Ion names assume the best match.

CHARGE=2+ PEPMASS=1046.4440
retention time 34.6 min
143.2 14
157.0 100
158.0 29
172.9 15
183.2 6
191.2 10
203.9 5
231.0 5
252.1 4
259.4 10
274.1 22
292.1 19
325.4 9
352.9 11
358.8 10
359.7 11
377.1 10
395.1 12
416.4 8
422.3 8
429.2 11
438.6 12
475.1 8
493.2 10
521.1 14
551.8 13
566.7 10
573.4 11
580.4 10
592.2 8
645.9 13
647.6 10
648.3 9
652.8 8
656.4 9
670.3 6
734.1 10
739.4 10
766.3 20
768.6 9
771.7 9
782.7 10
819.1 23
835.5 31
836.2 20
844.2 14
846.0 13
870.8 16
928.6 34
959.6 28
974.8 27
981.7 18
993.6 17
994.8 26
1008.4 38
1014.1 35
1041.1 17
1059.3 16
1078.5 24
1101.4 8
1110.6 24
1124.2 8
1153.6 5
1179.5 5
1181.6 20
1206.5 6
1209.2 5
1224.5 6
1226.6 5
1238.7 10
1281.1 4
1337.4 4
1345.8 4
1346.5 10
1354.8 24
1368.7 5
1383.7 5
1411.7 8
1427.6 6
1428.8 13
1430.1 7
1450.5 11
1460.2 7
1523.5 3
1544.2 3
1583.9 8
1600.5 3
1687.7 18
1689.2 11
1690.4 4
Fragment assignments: b3-H2O 274.1; b3 292.1; y4 422.3; y6 580.4; b8 739.4; y18-H2O++ 835.5; y11 1110.6; b13-H2O 1179.5; y12 1181.6; y13 1238.7; a15 1427.6; y18 1687.7
Match: FSGISGCSDGASQEEGSASSTK - 99%
Mods: none; Chemical formula: C82H130N24O38S; Calculated monoisotopic mass: 2090.8699 Da; Share of listed intensity explained: 15%; Protein: Rapamycin-insensitive companion of mTOR (Rictor, Q6QI06); Residues: 1569-1590; Taxon: Mus musculus; Measured neutral mass: 2090.873 Da

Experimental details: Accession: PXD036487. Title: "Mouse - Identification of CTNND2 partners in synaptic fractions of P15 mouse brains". This sample is of Mus musculus origin. Recorded for this sample: strain: Swiss; material: brain synaptic membrane fraction; time: postnatal day 15. The protein sample was treated with trypsin for digestion. Fragmentation was carried out by HCD, with Orbitrap Fusion as the instrument. Expect fragment mass errors of up to 0.5 m/z.